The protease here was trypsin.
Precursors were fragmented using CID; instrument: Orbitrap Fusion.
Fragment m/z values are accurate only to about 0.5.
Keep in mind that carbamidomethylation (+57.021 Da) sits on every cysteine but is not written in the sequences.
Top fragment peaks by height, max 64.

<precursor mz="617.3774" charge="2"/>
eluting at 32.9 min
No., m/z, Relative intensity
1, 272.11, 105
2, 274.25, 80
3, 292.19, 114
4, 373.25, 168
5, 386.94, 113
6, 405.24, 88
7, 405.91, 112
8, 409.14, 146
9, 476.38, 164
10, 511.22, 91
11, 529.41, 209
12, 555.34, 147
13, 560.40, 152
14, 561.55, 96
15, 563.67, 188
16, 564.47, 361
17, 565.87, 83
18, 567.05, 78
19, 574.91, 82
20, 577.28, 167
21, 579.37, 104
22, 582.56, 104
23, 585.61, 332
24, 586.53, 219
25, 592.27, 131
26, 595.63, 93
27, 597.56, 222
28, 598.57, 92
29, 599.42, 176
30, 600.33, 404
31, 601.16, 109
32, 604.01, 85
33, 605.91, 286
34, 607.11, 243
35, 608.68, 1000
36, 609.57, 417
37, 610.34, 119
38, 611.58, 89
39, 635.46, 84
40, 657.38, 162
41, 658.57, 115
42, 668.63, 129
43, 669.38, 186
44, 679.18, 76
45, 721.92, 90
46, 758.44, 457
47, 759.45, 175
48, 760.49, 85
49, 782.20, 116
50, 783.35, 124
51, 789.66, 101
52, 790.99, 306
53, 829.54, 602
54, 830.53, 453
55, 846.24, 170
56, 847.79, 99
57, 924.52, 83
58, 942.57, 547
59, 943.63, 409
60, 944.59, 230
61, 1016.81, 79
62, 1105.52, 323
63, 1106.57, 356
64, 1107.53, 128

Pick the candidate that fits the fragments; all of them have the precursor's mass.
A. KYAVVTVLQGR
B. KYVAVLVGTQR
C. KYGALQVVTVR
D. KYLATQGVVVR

Option D. Count the b and y ions that match: 5 for A, 7 for B, 5 for C and 12 for D.

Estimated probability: 99%
Peaks accounted for: 274.25 y2; 292.19 b2; 373.25 y3; 405.24 b3; 476.38 b4; 529.41 y5; 560.40 b5-NH3; 577.28 b5; 608.68 parent-H2O(2+); 657.38 y6; 758.44 y7; 759.45 y7 iso1; 829.54 y8; 924.52 y9-H2O; 942.57 y9; 943.63 y9 iso1; 1105.52 y10